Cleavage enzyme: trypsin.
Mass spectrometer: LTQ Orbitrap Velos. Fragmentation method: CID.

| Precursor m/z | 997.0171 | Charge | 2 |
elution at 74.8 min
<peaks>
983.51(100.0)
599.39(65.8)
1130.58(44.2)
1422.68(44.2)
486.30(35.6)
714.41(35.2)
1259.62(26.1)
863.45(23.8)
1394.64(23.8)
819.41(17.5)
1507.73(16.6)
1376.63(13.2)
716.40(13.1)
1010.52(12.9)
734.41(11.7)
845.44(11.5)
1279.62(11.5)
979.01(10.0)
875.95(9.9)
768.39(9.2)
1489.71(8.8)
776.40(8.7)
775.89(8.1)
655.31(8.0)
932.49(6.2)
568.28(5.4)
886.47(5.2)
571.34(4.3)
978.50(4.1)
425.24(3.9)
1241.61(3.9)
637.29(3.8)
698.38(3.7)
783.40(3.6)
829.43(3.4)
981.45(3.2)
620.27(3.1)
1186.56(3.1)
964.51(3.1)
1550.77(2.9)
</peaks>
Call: ELLSKYEFPGDDIPITR, probability 99%
Modified residues: none
Formula: C91H141N21O29
Mass error: -0.4 ppm
Matched intensity: 91%
Bond coverage: 13 of 16
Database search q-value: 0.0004
Order taken from the database: P14-R17
Peak assignments:
y4 486.30
y5 599.39
y6 714.41
y7 829.43
y8 886.47
y9 983.51
y10 1130.58
y11 1259.62
y12 1422.68
y13 1550.77
y13++ 775.89
y14++ 819.41
y15++ 875.95
y16++ 932.49
b5 571.34
b6 734.41
b7 863.45
b8 1010.52
b11 1279.62
b12 1394.64
b13 1507.73
y11-H2O 1241.61
b4-H2O 425.24
b6-H2O 716.40
b7-H2O 845.44
b12-H2O 1376.63
b13-H2O 1489.71
int(KYEF) 568.28
y13++ M+1 776.40